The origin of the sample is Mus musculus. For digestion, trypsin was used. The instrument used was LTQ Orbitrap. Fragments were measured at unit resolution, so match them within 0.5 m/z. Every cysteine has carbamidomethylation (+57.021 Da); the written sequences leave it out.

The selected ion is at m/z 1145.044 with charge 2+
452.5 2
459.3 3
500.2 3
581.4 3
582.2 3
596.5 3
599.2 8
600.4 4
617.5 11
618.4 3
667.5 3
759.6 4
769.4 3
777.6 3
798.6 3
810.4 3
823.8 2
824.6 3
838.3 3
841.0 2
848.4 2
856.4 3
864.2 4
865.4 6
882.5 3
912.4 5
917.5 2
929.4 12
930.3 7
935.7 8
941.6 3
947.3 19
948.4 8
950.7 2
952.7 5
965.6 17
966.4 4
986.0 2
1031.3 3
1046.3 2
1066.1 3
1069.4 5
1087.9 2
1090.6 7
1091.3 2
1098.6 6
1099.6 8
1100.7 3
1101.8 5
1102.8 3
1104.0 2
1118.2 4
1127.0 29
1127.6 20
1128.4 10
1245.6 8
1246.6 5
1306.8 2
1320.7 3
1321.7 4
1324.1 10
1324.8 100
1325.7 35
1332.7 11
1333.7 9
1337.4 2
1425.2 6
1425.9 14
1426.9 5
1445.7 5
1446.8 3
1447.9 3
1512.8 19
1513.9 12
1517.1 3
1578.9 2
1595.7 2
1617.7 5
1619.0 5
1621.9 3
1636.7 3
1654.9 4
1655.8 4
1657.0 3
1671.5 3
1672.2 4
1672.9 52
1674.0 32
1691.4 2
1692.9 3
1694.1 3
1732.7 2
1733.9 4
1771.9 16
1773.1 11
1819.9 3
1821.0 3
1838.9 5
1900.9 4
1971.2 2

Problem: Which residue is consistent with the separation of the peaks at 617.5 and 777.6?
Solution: Taking the difference yields 160.1, in agreement with cysteine (C) with carbamidomethylation, residue mass 160.0.

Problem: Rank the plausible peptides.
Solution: GTCAQVCSTPQFEELESVLK(+6.02) - 99%

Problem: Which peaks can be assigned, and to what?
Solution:
y(11): 1324.8
y(14): 1672.9
y(11) 13C: 1325.7
y(14) 13C: 1674.0
b(9)-H2O: 947.3
y(13): 1512.8
b(9): 965.6
y(15): 1771.9
y(12): 1425.9
y(13) 13C: 1513.9
b(6): 617.5
y(9): 1099.6
y(8)-NH3: 935.7
b(6)-H2O: 599.2
y(12) 13C: 1426.9
y(8): 952.7
y(14)-H2O: 1654.9
b(9) 13C: 966.4
y(5): 581.4
b(7): 777.6
b(5)-H2O: 500.2
b(12)-NH3: 1320.7
b(6) 13C: 618.4
b(16)-H2O: 1819.9
y(9) 13C: 1100.7
y(11)-H2O: 1306.8
b(14): 1595.7
y(4): 452.5